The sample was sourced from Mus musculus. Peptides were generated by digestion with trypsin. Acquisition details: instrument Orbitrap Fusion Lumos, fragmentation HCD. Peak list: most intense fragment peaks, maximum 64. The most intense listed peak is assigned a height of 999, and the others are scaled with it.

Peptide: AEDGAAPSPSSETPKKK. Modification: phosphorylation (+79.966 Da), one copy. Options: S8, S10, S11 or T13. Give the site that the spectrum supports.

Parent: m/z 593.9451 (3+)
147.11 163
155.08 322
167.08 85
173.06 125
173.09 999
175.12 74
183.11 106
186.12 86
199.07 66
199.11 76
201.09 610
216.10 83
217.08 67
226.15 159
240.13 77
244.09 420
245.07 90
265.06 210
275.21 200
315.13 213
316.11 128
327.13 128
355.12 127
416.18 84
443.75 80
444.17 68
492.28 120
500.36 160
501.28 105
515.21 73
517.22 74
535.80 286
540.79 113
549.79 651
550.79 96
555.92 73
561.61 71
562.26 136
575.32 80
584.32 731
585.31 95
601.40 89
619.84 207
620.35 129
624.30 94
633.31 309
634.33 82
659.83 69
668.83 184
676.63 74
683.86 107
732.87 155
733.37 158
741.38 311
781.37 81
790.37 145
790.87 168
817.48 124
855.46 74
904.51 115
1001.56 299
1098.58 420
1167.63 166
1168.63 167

Position of the modification: S8. Written out: AEDGAAPS[Phospho]PSSETPKKK. Supporting ion data: y9++ at 501.28, y8 at 904.51 and y9 at 1001.56. Fit: S8, not S10. What is seen for y7 at 817.48, y8 at 904.51 and y9 at 1001.56 fits S8 and does not fit S11. y7 at 817.48, y8 at 904.51 and y9 at 1001.56 can be explained by S8 but not by T13.

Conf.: 99%
Peak labels:
m/z 147.11: y1
m/z 173.06: internal DG
m/z 173.09: a2
m/z 199.07: internal SE-H2O
m/z 199.11: internal TP
m/z 201.09: b2
m/z 217.08: internal SE
m/z 226.15: internal PK
m/z 240.13: internal AAP
m/z 244.09: internal DGA
m/z 265.06: internal PS[Phospho]
m/z 275.21: y2
m/z 315.13: internal DGAA
m/z 316.11: b3
m/z 355.12: b4-H2O
m/z 443.75: y8-H2O++
m/z 444.17: b5
m/z 492.28: y9-H2O++
m/z 500.36: y4
m/z 501.28: y9++
m/z 515.21: b6
m/z 535.80: y10-H3PO4++
m/z 584.32: y11-H3PO4++
m/z 601.40: y5
m/z 619.84: y12-H3PO4++
m/z 624.30: y11-H2O++
m/z 633.31: y11++
m/z 668.83: y12++
m/z 683.86: y14-H3PO4++
m/z 741.38: y15-H3PO4++
m/z 781.37: y15-H2O++
m/z 790.37: y15++
m/z 790.87: y15++ isotope
m/z 817.48: y7
m/z 904.51: y8
m/z 1001.56: y9
m/z 1167.63: y11-H3PO4
m/z 1168.63: y11-H3PO4 isotope